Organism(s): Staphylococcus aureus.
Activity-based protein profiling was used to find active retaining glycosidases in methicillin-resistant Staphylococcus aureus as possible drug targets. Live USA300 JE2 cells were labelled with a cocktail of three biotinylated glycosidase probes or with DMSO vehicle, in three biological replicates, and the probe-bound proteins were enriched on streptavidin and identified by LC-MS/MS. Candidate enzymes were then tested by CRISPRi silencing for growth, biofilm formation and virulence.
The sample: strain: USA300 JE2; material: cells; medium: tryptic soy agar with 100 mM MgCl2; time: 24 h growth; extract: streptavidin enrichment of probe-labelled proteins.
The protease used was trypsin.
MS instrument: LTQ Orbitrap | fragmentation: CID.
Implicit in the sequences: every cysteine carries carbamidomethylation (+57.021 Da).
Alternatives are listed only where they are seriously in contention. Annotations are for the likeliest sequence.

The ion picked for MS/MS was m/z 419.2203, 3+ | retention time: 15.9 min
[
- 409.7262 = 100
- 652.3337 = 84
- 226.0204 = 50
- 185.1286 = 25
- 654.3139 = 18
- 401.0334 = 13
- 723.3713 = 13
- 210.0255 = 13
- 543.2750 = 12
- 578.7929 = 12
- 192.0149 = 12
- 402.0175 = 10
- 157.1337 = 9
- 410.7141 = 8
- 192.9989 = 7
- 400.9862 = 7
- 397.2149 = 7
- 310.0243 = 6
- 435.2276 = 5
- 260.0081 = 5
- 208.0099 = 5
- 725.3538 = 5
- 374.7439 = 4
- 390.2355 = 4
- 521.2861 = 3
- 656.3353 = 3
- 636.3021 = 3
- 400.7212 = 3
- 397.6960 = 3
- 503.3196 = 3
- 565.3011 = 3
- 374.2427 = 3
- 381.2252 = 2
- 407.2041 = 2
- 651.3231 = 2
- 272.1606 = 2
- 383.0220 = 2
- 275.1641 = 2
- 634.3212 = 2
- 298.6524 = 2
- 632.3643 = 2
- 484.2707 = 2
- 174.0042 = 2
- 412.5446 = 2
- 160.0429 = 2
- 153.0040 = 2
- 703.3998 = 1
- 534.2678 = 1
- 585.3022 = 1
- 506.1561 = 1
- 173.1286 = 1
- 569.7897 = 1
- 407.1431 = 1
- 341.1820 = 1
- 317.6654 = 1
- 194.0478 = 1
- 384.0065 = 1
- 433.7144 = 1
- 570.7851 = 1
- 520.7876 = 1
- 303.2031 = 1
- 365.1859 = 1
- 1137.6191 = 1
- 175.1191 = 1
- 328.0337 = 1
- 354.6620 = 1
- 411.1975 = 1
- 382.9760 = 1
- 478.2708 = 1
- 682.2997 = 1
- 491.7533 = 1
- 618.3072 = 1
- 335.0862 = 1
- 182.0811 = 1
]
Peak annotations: [(303.2031, "y3"), (390.2355, "y4"), (433.7144, "b8^2"), (503.3196, "y5"), (534.2678, "y10-H2O^2"), (543.2750, "y10^2"), (569.7897, "y11-H2O^2"), (578.7929, "y11^2"), (632.3643, "y6"), (703.3998, "y7")]
Rank 1: VANHMAELSGVK
Confidence in the match: 0.90
Modified residues: none
Theoretical neutral mass: 1254.6391 Da
Precursor error: +0.0 ppm
Explained intensity: 7%
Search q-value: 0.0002
Neutral mass: 1254.639 Da